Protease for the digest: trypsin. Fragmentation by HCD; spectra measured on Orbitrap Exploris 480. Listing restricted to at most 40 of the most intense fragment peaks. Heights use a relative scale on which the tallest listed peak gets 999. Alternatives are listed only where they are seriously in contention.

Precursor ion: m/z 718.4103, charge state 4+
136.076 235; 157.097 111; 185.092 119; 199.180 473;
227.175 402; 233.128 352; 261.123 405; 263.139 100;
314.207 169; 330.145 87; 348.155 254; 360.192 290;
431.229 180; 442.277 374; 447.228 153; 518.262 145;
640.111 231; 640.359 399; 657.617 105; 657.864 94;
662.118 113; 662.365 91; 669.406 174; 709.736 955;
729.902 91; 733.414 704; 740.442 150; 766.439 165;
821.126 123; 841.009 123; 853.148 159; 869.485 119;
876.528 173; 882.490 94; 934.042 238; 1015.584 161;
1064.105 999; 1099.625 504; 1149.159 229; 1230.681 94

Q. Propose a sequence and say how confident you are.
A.
- LLSPYVAPYDATSIRLLKEAGGIPLGR (confidence 99%)

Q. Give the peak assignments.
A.
m/z 136.076: immonium Y
m/z 157.097: internal-SP-28
m/z 185.092: internal-SP
m/z 199.180: a2
m/z 227.175: b2
m/z 233.128: internal-PY-28
m/z 261.123: internal-PY
m/z 263.139: internal-YV
m/z 314.207: b3
m/z 330.145: internal-SPY-18
m/z 348.155: internal-SPY
m/z 360.192: internal-PYV
m/z 431.229: internal-PYVA
m/z 442.277: y4
m/z 640.111: y24(4+)
m/z 640.359: y24(4+) M+1
m/z 669.406: y7
m/z 709.736: y20(3+)
m/z 733.414: y21(3+)
m/z 740.442: y8
m/z 766.439: y22(3+)
m/z 841.009: y16(2+)
m/z 853.148: y24(3+)
m/z 869.485: y9
m/z 876.528: y17(2+)
m/z 934.042: y18(2+)
m/z 1064.105: y20(2+)
m/z 1099.625: y21(2+)
m/z 1149.159: y22(2+)
m/z 1230.681: y23(2+)